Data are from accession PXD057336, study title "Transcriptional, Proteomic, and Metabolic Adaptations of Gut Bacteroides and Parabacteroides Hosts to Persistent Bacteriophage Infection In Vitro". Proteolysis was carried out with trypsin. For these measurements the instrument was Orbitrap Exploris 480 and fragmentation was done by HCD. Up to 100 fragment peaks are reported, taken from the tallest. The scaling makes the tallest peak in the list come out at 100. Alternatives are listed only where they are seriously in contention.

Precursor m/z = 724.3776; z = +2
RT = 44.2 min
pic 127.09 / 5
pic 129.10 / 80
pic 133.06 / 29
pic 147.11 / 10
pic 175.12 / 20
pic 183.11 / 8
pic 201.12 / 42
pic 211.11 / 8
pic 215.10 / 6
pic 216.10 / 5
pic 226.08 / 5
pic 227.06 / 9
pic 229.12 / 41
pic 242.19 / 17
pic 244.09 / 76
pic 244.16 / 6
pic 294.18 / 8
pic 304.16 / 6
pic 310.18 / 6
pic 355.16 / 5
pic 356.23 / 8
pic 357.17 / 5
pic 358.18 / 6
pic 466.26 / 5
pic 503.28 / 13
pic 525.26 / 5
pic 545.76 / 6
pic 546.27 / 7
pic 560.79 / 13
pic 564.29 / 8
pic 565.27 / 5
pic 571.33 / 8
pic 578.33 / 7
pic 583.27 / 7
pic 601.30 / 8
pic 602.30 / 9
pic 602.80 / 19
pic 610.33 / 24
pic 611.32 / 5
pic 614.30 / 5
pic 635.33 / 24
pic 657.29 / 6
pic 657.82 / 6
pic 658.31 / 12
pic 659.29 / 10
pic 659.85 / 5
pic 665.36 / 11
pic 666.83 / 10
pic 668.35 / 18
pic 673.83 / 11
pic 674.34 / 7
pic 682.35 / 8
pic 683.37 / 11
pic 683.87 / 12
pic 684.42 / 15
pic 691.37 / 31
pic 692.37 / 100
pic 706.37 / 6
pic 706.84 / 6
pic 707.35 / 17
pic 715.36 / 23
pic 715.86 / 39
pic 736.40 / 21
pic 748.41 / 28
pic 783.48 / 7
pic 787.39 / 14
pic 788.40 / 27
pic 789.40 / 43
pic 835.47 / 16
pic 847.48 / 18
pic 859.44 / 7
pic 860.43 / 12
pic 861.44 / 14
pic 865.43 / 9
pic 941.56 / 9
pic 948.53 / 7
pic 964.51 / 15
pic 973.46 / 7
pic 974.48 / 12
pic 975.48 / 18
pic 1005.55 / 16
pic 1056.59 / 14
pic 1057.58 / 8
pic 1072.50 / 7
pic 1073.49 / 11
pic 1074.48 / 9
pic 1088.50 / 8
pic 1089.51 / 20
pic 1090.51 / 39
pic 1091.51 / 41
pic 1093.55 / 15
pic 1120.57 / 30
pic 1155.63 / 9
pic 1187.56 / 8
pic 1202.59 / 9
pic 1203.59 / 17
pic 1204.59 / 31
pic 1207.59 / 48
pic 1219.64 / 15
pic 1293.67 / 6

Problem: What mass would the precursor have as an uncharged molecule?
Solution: With 1.00728 as the proton mass, (m/z − 1.00728) × 2 = 1446.741 Da.

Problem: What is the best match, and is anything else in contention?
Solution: EVVDGTVIAM[Oxidation]NKR (90%)

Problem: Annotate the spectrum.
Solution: a2 = 201.12, b2 = 229.12, p-NH3++ = 715.86, y10 = 1120.57, y6 = 748.41, y5 = 635.33, y11++ = 610.33, y1 = 175.12, y7 = 847.48, y9 = 1005.55, y6-CH4SO = 684.42, y11 = 1219.64, y9++ = 503.28, y10++ = 560.79, y9-CH4SO = 941.56, y5-CH4SO = 571.33, y4 = 564.29, b2-H2O = 211.11, b6-H2O = 583.27, y7-CH4SO = 783.48, y8 = 948.53, b3-H2O = 310.18

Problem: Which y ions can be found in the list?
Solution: y1, y4, y5, y6, y7, y8, y9, y10 and y11.

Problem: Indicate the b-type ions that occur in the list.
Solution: b2.

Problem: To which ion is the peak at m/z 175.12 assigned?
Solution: You are looking at y1 at m/z 175.12, which corresponds to the last residue (R), charge 1+.

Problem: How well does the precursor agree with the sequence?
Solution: The deviation from the calculated m/z of 724.3823 is -6.5 ppm.